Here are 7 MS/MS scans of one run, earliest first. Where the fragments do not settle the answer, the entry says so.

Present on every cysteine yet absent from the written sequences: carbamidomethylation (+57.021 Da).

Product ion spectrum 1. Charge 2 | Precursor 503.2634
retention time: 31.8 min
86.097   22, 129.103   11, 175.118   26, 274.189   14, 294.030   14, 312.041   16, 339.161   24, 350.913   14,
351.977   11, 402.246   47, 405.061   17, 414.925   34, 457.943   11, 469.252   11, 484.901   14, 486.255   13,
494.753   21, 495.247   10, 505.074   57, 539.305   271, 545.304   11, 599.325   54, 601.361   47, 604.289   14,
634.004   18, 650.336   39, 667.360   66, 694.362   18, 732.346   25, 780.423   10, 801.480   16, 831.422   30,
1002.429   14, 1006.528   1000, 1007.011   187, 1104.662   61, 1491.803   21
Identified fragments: {"y1": 175.118, "y2": 274.189, "y3": 402.246, "y4": 539.305, "y5": 667.360, "b3": 339.161, "b5": 604.289, "b6": 732.346, "b7": 831.422, "y5-NH3": 650.336, "precursor-NH3++": 494.753, "imm(L/I)": 86.097}
Peptide: [Gln->pyro-Glu]-QNLQHQVR
Est. probability: 99%
Theoretical neutral mass: 1004.5152 Da
Mass error: -2.9 ppm

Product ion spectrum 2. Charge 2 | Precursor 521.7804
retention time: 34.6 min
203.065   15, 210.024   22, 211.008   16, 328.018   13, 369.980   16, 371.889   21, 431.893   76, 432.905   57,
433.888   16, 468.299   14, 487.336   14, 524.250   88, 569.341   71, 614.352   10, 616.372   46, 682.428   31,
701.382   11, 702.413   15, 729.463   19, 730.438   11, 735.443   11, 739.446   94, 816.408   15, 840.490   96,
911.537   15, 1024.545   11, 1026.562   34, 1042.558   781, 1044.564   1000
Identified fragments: {"y4": 468.299, "y5": 569.341, "y6": 682.428, "y7": 739.446, "y8": 840.490, "b2": 203.065, "precursor": 1042.558}
Peptide: SDTGLTLHAK
Est. probability: 90%
Theoretical neutral mass: 1041.5455 Da
Mass error: +0.7 ppm

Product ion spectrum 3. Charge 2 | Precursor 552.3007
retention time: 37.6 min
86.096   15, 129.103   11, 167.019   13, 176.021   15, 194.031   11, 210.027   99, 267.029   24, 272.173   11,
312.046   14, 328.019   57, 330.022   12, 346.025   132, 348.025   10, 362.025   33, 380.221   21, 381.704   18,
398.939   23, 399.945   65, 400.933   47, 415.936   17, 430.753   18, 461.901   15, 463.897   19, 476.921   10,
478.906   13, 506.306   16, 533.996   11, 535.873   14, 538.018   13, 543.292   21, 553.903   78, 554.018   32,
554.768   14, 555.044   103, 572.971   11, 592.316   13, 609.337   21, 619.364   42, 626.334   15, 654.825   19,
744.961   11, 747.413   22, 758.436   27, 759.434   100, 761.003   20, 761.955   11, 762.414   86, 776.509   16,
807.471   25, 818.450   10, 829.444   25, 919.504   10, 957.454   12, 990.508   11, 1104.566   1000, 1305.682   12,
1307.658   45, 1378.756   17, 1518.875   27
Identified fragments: {"y2": 272.173, "y5": 619.364, "y7": 747.413, "y8": 818.450, "y10": 990.508, "precursor-H2O++": 543.292, "imm(L/I)": 86.096}
Peptide: LGDAGAPLHPR
Est. probability: 90%
Theoretical neutral mass: 1102.5883 Da
Mass error: -1.4 ppm

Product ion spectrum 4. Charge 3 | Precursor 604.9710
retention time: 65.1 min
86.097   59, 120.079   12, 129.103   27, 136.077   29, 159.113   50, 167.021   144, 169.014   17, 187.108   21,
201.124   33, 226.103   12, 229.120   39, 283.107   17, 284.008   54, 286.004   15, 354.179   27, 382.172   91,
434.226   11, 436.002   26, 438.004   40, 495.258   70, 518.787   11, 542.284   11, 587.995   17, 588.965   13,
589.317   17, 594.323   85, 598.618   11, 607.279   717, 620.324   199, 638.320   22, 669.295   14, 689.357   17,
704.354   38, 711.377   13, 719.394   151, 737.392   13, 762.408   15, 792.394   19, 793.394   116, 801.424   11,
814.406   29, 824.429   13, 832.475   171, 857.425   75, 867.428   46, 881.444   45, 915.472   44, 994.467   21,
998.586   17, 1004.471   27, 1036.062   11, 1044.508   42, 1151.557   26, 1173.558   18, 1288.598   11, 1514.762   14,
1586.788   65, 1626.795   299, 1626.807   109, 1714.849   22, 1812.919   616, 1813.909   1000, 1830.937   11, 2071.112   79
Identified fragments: {"y6": 704.354, "y7": 867.428, "y8": 1004.471, "y9": 1151.557, "y10": 1288.598, "y13": 1626.807, "b2": 187.108, "b7-NH3": 792.394, "a2": 159.113, "precursor": 1812.919, "imm(L/I)": 86.097, "imm(F)": 120.079, "imm(Y)": 136.077, "precursor 13C": 1813.909}
Peptide: SVPQLHFHYDESVVR
Est. probability: 90%
Theoretical neutral mass: 1811.8955 Da
Mass error: -2.4 ppm

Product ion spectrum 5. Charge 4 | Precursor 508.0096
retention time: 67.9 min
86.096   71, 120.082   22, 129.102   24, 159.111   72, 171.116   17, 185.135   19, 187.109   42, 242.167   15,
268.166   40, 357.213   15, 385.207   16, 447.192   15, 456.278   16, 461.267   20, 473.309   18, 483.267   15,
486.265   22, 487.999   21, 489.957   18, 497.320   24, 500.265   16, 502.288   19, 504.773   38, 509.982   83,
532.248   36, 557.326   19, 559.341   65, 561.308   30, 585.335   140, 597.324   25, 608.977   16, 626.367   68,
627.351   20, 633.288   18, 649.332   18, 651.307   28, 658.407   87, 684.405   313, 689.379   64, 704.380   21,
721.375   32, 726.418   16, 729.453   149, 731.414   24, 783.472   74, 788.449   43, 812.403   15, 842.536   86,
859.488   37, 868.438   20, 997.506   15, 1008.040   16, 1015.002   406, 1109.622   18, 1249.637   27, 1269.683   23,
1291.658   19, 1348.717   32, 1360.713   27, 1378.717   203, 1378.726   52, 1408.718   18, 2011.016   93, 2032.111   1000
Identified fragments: {"y5": 483.267, "y7": 721.375, "y8": 868.438, "y13": 1378.726, "b2": 187.109, "b6": 651.307, "y1-H2O": 129.102, "y13-H2O": 1360.713, "b5-H2O": 532.248, "b6-H2O": 633.288, "a2": 159.111, "imm(L/I)": 86.096, "imm(F)": 120.082}
Peptide: SVESFTPTALQFTHGAAHK
Est. probability: 90%
Theoretical neutral mass: 2028.0065 Da
Mass error: +1.4 ppm
Apparently also in the isolation window: TDRLVVVQDFAVESPKTK, 4+, precursor 508.78. Ions: y4 473.309, b4 486.265, b5 585.335, b6 684.405, y6 689.379, b7 783.472, y7 788.449, y8 859.488, y11 1249.637, y12 1348.717

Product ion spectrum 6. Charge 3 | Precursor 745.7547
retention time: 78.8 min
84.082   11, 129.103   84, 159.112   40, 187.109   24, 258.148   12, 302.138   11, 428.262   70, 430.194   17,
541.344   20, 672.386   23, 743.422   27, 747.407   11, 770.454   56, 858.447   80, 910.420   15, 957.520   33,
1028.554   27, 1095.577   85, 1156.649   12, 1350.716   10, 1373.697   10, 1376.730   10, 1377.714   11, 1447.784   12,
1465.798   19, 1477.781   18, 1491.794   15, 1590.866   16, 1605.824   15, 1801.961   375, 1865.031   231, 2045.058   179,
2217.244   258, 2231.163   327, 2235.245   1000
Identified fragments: {"y6": 770.454, "y16": 1865.031, "b13": 1465.798, "y1-H2O": 129.103, "y2-NH3": 258.148, "y12-NH3++": 747.407, "b13-H2O": 1447.784, "precursor": 2235.245, "imm(K-NH3)": 84.082}
Peptide: ELKPGTVIRLENDPWLVQK
Est. probability: 60%
Apparently also in the isolation window: SVDQPVQTGYKAVDAMIPVGR, 3+, precursor 744.39. Ions: b2 187.109, y4 428.262, b4 430.194, y5 541.344, y6 672.386, y7 743.422, y8 858.447, y9 957.520, y10 1028.554, y11 1156.649, y13 1376.730, y14 1477.781, y17 1801.961, y19 2045.058

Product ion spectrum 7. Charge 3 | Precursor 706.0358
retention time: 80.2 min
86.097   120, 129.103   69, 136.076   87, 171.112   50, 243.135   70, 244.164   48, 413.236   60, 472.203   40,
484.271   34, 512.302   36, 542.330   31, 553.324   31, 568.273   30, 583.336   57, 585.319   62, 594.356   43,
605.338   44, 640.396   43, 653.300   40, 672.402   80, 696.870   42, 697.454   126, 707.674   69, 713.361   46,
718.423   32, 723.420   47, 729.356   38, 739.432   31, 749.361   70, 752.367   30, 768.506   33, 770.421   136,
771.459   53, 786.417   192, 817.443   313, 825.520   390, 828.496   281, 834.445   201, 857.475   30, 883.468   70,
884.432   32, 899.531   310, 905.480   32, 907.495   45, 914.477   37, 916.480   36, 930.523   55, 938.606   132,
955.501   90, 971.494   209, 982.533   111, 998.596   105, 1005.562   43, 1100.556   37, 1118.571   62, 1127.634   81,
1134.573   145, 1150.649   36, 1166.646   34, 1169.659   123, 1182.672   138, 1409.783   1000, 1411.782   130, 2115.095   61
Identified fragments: {"y5": 542.330, "y7": 786.417, "y9": 914.477, "y10": 971.494, "y11": 1134.573, "b7": 713.361, "b9": 883.468, "b10": 982.533, "y1-H2O": 129.103, "y10-CH4SO": 907.495, "imm(L/I)": 86.097, "imm(Y)": 136.076}
Peptide: QMPGVTVVAVYGGAPM[Oxidation]GPQLK
Est. probability: 90%
Theoretical neutral mass: 2115.0857 Da
Mass error: -0.0 ppm

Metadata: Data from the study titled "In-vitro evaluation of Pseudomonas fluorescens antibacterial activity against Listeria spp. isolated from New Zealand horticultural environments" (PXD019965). Taxon: Pseudomonas fluorescens. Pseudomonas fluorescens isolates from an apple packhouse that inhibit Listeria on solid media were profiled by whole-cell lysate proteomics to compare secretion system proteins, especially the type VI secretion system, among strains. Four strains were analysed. The proteins had been digested by trypsin. The instrument was TripleTOF 6600.